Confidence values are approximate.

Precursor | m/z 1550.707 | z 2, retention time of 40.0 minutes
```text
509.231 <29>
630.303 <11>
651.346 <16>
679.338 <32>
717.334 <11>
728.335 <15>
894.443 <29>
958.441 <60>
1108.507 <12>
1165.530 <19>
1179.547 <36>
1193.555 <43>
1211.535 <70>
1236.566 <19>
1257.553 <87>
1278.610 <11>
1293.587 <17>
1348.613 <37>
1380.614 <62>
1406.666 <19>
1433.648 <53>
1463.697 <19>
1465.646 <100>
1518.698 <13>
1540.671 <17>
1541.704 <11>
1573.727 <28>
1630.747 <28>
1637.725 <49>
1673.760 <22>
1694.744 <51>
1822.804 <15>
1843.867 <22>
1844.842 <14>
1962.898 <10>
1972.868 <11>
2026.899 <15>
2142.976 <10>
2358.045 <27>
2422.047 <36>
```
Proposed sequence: GLP[Oxidation]GPP[Oxidation]GAP[Oxidation]GPQGFQGPPGEP[Oxidation]GEP[Oxidation]GASGP[Oxidation]MGPR [0.15]; alternatively GLP[Oxidation]GPP[Oxidation]GAP[Oxidation]GPQGFQGPPGEP[Oxidation]GEP[Oxidation]GASGPMGP[Oxidation]R [0.15]; alternatively GLP[Oxidation]GPP[Oxidation]GAP[Oxidation]GPQGFQGPPGEP[Oxidation]GEP[Oxidation]GASGPM[Oxidation]GPR [0.10]
Peak identities, taking the likeliest candidate:
630.303: y(6)
651.346: a(8)
679.338: b(8)
717.334: y(7)
958.441: y(10)
1211.535: y(25)++
1257.553: y(13)
1278.610: b(14)
1380.614: y(29)++
1406.666: b(15)
1463.697: b(16)
1465.646: y(31)++
1540.671: y(16)
1541.704: p-H2O++
1637.725: y(17)
1694.744: y(18)
1822.804: y(19)
1843.867: b(20)
2026.899: y(21)
2142.976: b(23)
2422.047: y(25)

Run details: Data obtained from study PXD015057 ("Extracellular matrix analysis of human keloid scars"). Biological source: Homo sapiens. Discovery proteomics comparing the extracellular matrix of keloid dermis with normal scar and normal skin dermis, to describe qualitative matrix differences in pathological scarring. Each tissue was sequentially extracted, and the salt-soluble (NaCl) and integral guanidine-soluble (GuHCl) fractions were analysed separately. Conditions of this sample: material: dermis (de-epithelialized skin); extract: 4 M guanidine hydrochloride (integral ECM fraction). The proteins underwent trypsin digestion. The peptides were measured on Q Exactive.